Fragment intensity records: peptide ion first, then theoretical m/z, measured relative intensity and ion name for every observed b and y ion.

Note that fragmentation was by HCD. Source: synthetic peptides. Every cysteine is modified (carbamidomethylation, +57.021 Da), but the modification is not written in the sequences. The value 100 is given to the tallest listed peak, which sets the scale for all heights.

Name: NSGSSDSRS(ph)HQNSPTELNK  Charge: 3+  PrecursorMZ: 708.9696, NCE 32
147.113; 31 y1
202.082; 94 b2
259.104; 12 b3
261.156; 48 y2
346.136; 9 b4
351.195; 8 y6++
374.240; 31 y3
503.282; 10 y4
515.762; 6 y9++
548.195; 14 b6
584.291; 7 y10++
604.330; 7 y5
612.225; 15 b11++
669.247; 10 b12++
701.383; 72 y6
712.763; 9 b13++
788.415; 39 y7
789.357; 27 y13++
846.870; 12 y14++
876.334; 22 b16++
890.387; 27 y15++
902.458; 51 y8
932.877; 25 b17++
933.903; 31 y16++
962.413; 100 y17++
1005.929; 12 y18++
1030.516; 11 y9

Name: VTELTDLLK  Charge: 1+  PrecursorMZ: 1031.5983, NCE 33
147.113; 17 y1
201.123; 18 b2
260.197; 20 y2
330.166; 100 b3
373.281; 43 y3
443.250; 55 b4
488.308; 37 y4
544.298; 20 b5
589.356; 52 y5
659.325; 96 b6
702.440; 31 y6
772.409; 42 b7
831.482; 15 y7
885.493; 11 b8
932.530; 9 y8

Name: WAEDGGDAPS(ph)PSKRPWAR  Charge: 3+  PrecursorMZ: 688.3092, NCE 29
175.119; 35 y1
258.124; 100 b2
387.166; 27 b3
407.246; 22 y6++
529.288; 46 y4
631.314; 42 y10++
666.832; 56 y11++
752.856; 22 y13++
781.367; 53 y14++
838.881; 41 y15++
903.402; 57 y16++
938.921; 46 y17++

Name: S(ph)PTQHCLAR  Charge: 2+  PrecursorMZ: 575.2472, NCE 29
175.119; 18 y1
246.156; 10 y2
265.058; 7 b2
328.668; 10 y5++
359.240; 9 y3
366.106; 2 b3
392.698; 12 y6++
443.222; 44 y7++
491.748; 100 y8++
519.271; 45 y4
631.224; 2 b5
656.330; 74 y5
784.388; 81 y6
885.436; 13 y7
975.375; 2 b8

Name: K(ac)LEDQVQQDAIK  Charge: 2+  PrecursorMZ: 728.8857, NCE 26
147.113; 23 y1
260.197; 15 y2
284.197; 51 b2
331.234; 11 y3
413.239; 28 b3
446.261; 14 y4
528.266; 11 b4
563.772; 2 b9++
574.320; 17 y5
656.325; 10 b5
702.378; 32 y6
755.393; 17 b6
801.446; 23 y7
883.452; 8 b7
929.505; 13 y8
1011.511; 6 b8
1044.532; 41 y9
1126.537; 6 b9
1173.575; 100 y10
1197.575; 9 b10
1286.659; 16 y11
1310.659; 6 b11

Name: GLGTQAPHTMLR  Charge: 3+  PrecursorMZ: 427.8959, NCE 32
171.113; 19 b2
175.119; 13 y1
228.134; 2 b3
288.203; 3 y2
329.182; 18 b4
377.705; 26 y6++
413.224; 6 y7++
419.243; 8 y3
477.253; 2 y8++
520.291; 26 y4
527.777; 2 y9++
528.278; 2 b6
556.287; 7 y10++
657.350; 15 y5
754.403; 100 y6
825.440; 27 y7
953.499; 6 y8

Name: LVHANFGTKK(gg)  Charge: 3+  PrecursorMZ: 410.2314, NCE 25
213.160; 41 b2
245.653; 13 y3++
261.156; 15 y1
268.153; 15 b5++
341.687; 5 b6++
350.219; 55 b3
370.198; 10 b7++
389.251; 5 y2
421.256; 20 b4
490.298; 100 y3
508.767; 100 y8++
535.299; 62 b5
547.320; 29 y4
682.367; 8 b6
694.388; 21 y5
739.389; 5 b7
808.431; 10 y6
840.436; 8 b8
879.468; 7 y7
968.531; 5 b9

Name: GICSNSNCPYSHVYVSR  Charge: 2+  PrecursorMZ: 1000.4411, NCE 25
175.119; 12 y1
262.151; 46 y2
331.143; 14 b3
361.219; 21 y3
524.283; 67 y4
532.218; 5 b5
554.283; 4 y9++
619.250; 8 b6
623.351; 21 y5
634.298; 6 y10++
733.293; 7 b7
734.836; 6 y12++
760.410; 28 y6
791.857; 11 y13++
835.373; 31 y14++
847.442; 28 y7
893.324; 22 b8
915.388; 93 y15++
1010.505; 5 y8
1107.558; 100 y9
1153.440; 6 b10
1240.472; 6 b11
1267.589; 29 y10
1377.531; 11 b12
1381.632; 28 y11
1468.664; 21 y12
1476.599; 40 b13
1582.707; 8 y13
1639.663; 15 b14
1669.739; 12 y14
1738.731; 22 b15
1825.763; 6 b16

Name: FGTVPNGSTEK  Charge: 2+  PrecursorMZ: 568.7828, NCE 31
147.113; 1 y1
205.097; 10 b2
306.145; 22 b3
366.680; 13 y7++
405.213; 1 b4
416.214; 1 y8++
464.235; 1 y4
521.257; 5 y5
635.299; 5 y6
732.352; 100 y7
831.421; 7 y8
932.468; 4 y9
989.490; 6 y10

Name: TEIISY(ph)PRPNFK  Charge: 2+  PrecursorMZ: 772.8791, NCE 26
147.113; 5 y1
231.098; 72 b2
294.181; 2 y2
344.182; 85 b3
457.266; 23 b4
505.277; 8 y4
544.298; 5 b5
544.750; 12 y8++
601.292; 51 y9++
657.834; 84 y10++
722.355; 7 y11++
758.431; 85 y6
787.327; 7 b6
1001.460; 23 y7
1040.481; 7 b8
1088.492; 100 y8
1201.577; 51 y9
1251.577; 5 b10
1314.661; 16 y10
1398.645; 4 b11

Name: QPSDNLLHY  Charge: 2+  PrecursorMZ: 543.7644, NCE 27
182.081; 10 y1
313.151; 2 b3
319.140; 100 y2
431.209; 9 y7++
432.224; 44 y3
453.227; 18 b8++
479.735; 16 y8++
545.308; 29 y4
655.305; 1 b6
659.351; 34 y5
768.389; 2 b7
774.378; 19 y6
861.410; 53 y7
905.448; 1 b8
958.463; 3 y8

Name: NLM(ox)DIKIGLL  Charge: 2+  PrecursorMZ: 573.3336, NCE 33
132.102; 59 y1
228.134; 59 b2
245.186; 18 y2
302.207; 6 y3
375.170; 23 b3
415.292; 14 y4
459.770; 13 y8++
490.197; 28 b4
516.312; 16 y9++
543.386; 86 y5
603.281; 20 b5
656.471; 59 y6
731.376; 3 b6
771.497; 100 y7
844.460; 7 b7
901.481; 20 b8
918.533; 99 y8
1014.565; 6 b9

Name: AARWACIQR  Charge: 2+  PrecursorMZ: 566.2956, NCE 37
143.081; 22 b2
175.119; 100 y1
278.653; 4 b5++
299.183; 23 b3
303.178; 12 y2
358.668; 9 b6++
416.262; 8 y3
485.262; 5 b4
495.259; 8 y7++
530.777; 3 y8++
556.299; 17 b5
576.292; 22 y4
647.329; 50 y5
716.330; 42 b6
829.414; 17 b7
833.409; 62 y6
957.472; 23 b8